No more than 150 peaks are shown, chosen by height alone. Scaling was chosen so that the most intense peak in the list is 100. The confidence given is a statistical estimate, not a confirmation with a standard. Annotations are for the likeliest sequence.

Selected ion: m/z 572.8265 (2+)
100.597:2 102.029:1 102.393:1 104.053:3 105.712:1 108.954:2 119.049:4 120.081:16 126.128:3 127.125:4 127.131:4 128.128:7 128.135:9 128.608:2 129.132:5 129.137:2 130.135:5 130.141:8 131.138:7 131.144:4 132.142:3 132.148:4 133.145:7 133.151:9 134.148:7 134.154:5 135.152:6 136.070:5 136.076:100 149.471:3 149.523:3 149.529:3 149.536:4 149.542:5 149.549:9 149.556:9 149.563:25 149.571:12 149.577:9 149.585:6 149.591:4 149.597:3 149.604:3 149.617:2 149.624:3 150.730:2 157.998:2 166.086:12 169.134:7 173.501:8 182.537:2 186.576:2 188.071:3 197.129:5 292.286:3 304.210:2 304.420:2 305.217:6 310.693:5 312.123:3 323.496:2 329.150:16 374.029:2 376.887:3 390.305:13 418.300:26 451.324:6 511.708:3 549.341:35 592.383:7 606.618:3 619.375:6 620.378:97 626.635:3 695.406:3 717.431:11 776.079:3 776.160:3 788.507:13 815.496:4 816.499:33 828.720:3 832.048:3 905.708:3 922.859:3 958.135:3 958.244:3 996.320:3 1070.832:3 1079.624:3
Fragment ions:
136.076	immonium Y
620.378	b3
549.341	b2
816.499	b5
418.300	b1
329.150	y2
120.081	immonium F
390.305	a1
788.507	a5
166.086	y1
717.431	b4
128.135	reporter ion
133.151	reporter ion
130.141	reporter ion
169.134	internal PV-CO
592.383	a3
131.138	reporter ion
128.128	reporter ion
134.148	reporter ion
133.145	reporter ion
135.152	reporter ion
305.217	cleaved tag
134.154	reporter ion
197.129	internal PV
129.132	reporter ion
130.135	reporter ion
127.125	reporter ion
131.144	reporter ion
127.131	reporter ion
132.148	reporter ion
132.142	reporter ion
126.128	reporter ion
104.053	immonium M
129.137	reporter ion
Top hit: [+304.2071]-IMAPVYF
Certainty: very strong
PTMs: a TMTpro tag on the N-terminus | Precursor mass error: +5.4 ppm | Share of listed intensity explained: 69% | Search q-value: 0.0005 | Precursor neutral mass: 1143.638 Da | Peptide ends: one end was not made by the enzyme | Order not fixed by the main ion series: none

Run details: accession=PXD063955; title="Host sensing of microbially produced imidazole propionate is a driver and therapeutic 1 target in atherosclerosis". Organism(s): Mus musculus. Protease: trypsin. Acquired on Orbitrap Fusion with HCD.